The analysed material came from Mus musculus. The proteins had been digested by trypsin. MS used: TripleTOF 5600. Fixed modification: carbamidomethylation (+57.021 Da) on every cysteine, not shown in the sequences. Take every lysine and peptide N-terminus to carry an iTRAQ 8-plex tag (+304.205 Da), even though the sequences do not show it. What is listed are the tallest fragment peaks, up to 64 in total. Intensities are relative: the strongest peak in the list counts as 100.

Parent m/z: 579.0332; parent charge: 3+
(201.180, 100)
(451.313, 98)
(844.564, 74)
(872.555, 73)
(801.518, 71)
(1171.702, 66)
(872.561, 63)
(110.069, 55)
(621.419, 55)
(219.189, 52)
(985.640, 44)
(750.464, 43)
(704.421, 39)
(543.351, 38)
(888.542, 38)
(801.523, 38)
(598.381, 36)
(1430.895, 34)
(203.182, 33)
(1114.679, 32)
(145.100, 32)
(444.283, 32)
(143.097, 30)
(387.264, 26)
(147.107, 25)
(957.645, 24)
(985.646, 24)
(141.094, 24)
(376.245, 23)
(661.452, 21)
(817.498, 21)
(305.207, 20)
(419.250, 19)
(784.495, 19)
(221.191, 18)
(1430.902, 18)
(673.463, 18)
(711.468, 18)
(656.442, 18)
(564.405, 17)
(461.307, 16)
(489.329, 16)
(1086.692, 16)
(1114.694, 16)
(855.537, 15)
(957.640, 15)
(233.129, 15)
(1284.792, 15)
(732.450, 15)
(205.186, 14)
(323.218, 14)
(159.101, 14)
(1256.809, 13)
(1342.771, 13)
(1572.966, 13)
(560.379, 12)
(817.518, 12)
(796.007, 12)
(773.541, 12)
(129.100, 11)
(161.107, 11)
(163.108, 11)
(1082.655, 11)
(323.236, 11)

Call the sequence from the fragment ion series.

The uncharged mass of the precursor at m/z 579.0332 (3+) is 1734.078 Da.

The y series goes from the C-terminus, and its starting value is water plus a proton (19.018):
y1 451.313: +432.295 = K(+304.21)
y2 564.405: +113.092 = L/I
y3 621.419: +57.014 = G
y4 750.464: +129.045 = E
From the last y ion up to MH+: 984.62 = an unread stretch

b ions read from the N-terminal end; the starting point is a proton (1.007):
b1 461.307: +460.300 = R with the terminal +304.21
b2 560.379: +99.072 = V
b3 673.463: +113.084 = L/I
b4 801.523: +128.060 = Q
b5 872.561: +71.038 = A
b6 985.646: +113.085 = L/I
b7 1114.694: +129.048 = E
b8 1171.702: +57.008 = G
b9 1284.792: +113.090 = L/I
The whole peptide (MH+ - H2O) lies 432.28 above the last b ion, matching K(+304.21)

It matches RVLQALEGLK, which is 1734.098 Da by calculation. Note that the steps do not separate L from I.

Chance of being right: 99%
Marked peaks: 451.31 (y1); 461.31 (b1); 543.35 (b2-NH3); 560.38 (b2); 564.41 (y2); 621.42 (y3); 656.44 (b3-NH3); 673.46 (b3); 732.45 (y4-H2O); 750.46 (y4); 784.50 (b4-NH3); 801.52 (b4); 844.56 (a5); 855.54 (b5-NH3); 872.56 (b5); 957.65 (a6); 985.65 (b6); 1086.69 (a7); 1114.69 (b7); 1171.70 (b8); 1256.81 (y9-H2O); 1284.79 (b9)